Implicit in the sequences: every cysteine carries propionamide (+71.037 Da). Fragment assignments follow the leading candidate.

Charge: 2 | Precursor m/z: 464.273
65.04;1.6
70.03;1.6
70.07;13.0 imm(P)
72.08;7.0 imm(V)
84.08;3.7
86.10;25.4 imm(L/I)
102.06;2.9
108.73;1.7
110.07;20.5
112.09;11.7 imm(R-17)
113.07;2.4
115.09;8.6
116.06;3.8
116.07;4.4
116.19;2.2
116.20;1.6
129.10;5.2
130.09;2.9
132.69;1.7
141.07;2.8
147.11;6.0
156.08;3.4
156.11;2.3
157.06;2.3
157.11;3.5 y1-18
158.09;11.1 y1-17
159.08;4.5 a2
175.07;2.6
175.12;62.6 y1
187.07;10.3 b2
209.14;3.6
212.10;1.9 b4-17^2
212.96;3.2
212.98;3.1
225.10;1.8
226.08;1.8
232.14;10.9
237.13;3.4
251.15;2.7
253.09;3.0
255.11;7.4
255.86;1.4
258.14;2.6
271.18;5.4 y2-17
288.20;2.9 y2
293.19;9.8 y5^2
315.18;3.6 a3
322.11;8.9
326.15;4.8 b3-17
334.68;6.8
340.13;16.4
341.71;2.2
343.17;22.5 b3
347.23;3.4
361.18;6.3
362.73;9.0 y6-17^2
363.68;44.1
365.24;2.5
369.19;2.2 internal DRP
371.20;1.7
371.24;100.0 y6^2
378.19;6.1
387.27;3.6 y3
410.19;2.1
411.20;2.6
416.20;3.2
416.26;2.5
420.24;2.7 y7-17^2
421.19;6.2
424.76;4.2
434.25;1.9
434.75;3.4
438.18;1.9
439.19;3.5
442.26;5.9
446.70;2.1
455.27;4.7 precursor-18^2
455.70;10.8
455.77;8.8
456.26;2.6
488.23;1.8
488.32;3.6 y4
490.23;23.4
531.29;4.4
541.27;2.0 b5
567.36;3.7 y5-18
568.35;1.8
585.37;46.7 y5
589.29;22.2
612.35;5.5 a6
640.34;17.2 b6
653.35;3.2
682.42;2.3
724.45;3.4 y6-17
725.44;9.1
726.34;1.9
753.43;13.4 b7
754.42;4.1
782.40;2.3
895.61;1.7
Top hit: ADRPTVIR, near certain, 99%
Molecular formula: C39H70N14O12
Theoretical neutral mass: 926.5298 Da
Explained intensity: 53%
Precursor neutral mass: 926.531 Da
Residues the ladder does not order: A1-D2

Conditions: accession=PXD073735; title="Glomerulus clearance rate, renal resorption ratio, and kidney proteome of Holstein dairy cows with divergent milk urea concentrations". Sample: Bos taurus. Proteins were proteolysed with trypsin. MS used: Q Exactive HF.